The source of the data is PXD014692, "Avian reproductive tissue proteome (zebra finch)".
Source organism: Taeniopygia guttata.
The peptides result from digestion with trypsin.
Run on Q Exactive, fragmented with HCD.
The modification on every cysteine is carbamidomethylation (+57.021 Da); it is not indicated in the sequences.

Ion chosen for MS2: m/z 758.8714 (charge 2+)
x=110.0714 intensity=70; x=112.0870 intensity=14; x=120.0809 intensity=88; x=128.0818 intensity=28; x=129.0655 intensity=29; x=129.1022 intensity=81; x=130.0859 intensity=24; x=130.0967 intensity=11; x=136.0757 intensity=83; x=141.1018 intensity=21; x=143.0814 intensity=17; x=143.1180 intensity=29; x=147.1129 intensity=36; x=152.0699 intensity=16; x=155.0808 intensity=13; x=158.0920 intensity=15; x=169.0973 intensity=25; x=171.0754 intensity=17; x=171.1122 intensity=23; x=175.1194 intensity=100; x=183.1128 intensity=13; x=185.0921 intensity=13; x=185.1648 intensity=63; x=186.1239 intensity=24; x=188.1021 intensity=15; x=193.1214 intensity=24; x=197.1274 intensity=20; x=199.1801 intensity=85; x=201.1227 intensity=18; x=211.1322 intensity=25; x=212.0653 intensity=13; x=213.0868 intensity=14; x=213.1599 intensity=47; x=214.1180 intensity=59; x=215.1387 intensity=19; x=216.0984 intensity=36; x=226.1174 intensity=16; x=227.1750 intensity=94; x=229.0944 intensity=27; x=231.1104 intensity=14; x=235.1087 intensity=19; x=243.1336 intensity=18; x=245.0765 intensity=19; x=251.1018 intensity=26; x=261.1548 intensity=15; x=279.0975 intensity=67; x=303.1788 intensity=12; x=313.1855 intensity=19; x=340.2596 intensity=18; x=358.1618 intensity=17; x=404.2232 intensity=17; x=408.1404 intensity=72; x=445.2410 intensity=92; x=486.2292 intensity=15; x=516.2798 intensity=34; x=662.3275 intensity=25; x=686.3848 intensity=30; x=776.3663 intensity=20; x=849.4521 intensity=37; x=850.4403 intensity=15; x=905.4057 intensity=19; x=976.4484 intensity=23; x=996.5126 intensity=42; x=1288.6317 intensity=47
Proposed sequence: YDEIFYGLAPSGGK, 99%
Mods: none; Formula: C71H101N15O22; Calculated mass: 1515.7246 Da; Explained intensity: 37%; Bond coverage: 9 of 13; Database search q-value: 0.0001; Measured neutral mass: 1515.728 Da
Assignments: {"120.0809": "imm. F", "129.1022": "y1-H2O", "130.0859": "y1-NH3", "136.0757": "imm. Y", "147.1129": "y1", "186.1239": "y2-H2O", "251.1018": "a2", "261.1548": "y3", "279.0975": "b2", "358.1618": "int DEI", "408.1404": "b3", "445.2410": "y5", "516.2798": "y6", "686.3848": "y8", "849.4521": "y9", "996.5126": "y10"}